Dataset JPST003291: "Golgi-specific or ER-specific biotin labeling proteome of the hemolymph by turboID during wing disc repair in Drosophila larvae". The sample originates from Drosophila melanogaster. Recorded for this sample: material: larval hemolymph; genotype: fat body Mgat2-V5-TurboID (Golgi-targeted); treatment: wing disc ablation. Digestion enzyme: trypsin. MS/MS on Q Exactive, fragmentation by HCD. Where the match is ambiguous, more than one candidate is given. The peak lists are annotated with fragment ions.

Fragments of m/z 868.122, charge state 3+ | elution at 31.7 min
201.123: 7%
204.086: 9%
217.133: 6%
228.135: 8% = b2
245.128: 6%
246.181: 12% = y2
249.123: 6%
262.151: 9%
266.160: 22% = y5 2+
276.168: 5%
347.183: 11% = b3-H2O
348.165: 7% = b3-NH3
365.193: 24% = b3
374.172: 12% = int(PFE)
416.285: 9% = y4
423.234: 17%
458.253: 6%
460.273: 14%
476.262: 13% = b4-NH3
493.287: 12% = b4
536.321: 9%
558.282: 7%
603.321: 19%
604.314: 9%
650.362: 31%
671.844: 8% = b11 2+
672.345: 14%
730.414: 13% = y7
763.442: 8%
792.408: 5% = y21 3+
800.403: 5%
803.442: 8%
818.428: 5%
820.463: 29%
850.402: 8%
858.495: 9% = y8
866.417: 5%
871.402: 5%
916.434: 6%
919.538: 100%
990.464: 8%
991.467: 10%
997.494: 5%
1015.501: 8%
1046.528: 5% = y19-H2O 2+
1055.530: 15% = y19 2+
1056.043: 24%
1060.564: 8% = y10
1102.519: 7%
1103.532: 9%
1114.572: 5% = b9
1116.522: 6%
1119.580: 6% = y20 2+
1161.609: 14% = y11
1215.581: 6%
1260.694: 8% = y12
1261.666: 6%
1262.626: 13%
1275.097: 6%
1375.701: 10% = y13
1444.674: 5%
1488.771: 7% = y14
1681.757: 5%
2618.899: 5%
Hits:
1. LNHKPFEFTLDVTSDKAQDAVVK (0.99)
Modifications: none
Molecular formula: C117H184N30O37
Theoretical neutral mass: 2601.3439 Da
Bond coverage: 13 of 22
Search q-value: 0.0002
Protein: Larval serum protein 2 (Lsp2, Q24388)
Residues: 502-524
Organism: Drosophila melanogaster
Order taken from the database: L1-N2, P5-T9, S14-D15, A17-Q18, A20-V21, V22-K23